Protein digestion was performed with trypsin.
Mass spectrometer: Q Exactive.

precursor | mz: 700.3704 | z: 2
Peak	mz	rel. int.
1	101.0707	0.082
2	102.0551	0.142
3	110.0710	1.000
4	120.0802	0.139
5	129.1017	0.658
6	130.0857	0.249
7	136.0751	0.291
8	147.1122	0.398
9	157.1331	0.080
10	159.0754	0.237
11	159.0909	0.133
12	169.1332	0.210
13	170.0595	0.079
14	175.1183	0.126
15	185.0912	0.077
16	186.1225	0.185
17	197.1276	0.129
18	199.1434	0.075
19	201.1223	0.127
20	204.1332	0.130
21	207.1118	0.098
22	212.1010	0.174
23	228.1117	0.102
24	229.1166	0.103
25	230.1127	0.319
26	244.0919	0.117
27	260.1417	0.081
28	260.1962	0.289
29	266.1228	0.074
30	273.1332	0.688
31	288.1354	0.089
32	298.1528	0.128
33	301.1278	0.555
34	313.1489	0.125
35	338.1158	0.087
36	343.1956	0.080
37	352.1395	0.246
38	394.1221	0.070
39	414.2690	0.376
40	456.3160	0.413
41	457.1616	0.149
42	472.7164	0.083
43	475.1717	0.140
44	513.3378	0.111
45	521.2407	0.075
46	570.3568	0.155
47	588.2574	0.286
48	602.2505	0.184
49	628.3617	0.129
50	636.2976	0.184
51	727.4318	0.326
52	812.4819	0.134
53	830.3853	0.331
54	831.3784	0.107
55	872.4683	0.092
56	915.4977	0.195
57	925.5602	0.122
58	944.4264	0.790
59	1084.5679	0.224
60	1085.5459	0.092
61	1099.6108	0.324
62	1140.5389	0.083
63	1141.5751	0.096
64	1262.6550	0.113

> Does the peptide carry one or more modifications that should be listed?
Yes: propionamide on C3.

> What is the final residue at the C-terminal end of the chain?
Lysine, written K.

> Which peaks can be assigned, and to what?
147.1122 is y_1 +K, 260.1962 is y_2 +L, 456.3160 is y_4 +PV, 570.3568 is y_5 +N, 812.4819 is y_7 +IE, 925.5602 is y_8 +I, 1099.6108 is y_9 +C(pam), 301.1278 is b_2 +HY, 475.1717 is b_3 +C(pam), 588.2574 is b_4 +I, 830.3853 is b_6 +IE, 944.4264 is b_7 +N, 472.7164 is b_7++, 521.2407 is b_8++ +P, 1140.5389 is b_9 +V, 129.1017 is y_1-H2O, 130.0857 is y_1-NH3, 457.1616 is b_3-H2O, 273.1332 is a_2, 169.1332 is internal PV-CO, 197.1276 is internal PV, 212.1010 is internal NP, 244.0919 is internal EN, 260.1417 is internal C(pam)I-CO, 288.1354 is internal C(pam)I, 338.1158 is internal YC(pam), 102.0551 is imm E, 110.0710 is imm H, 136.0751 is imm Y

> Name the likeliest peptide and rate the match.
{"HYC(pam)IIENPVLK": 0.90}

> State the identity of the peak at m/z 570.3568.
That's y_5 at m/z 570.3568, in other words the last 5 residues (NPVLK), charge 1+.